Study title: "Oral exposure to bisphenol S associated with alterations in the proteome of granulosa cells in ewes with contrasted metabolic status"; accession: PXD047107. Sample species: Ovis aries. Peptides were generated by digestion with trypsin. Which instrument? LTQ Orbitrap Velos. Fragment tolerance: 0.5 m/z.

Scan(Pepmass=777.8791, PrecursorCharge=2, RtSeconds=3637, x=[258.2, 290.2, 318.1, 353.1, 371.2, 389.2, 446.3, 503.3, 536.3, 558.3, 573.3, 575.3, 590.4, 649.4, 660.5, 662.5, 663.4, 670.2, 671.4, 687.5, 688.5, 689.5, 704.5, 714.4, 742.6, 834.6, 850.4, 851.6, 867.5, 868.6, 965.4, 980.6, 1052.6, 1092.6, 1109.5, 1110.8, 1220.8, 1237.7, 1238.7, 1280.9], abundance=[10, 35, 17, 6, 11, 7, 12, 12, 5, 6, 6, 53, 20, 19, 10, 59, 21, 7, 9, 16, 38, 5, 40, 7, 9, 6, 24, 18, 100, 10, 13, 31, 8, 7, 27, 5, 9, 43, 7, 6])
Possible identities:
1. [Carbamidomethyl]-FLQEIYNSNNQK - 70%
Measured neutral mass: 1553.744 Da
Ions assigned:
| m/z | ion |
|---|---|
| 389.2 | y3 |
| 503.3 | y4 |
| 590.4 | y5 |
| 704.5 | y6 |
| 867.5 | y7 |
| 980.6 | y8 |
| 1109.5 | y9 |
| 1237.7 | y10 |
| 318.1 | b2 |
| 446.3 | b3 |
| 575.3 | b4 |
| 688.5 | b5 |
| 965.4 | b7 |
| 1052.6 | b8 |
| 258.2 | y2-NH3 |
| 371.2 | y3-H2O |
| 573.3 | y5-NH3 |
| 850.4 | y7-NH3 |
| 1092.6 | y9-NH3 |
| 558.3 | b4-NH3 |
| 671.4 | b5-NH3 |
| 834.6 | b6-NH3 |
| 290.2 | a2 |
| 660.5 | a5 |
| 689.5 | b5 M+1 |
| 868.6 | y7 M+1 |
| 1238.7 | y10 M+1 |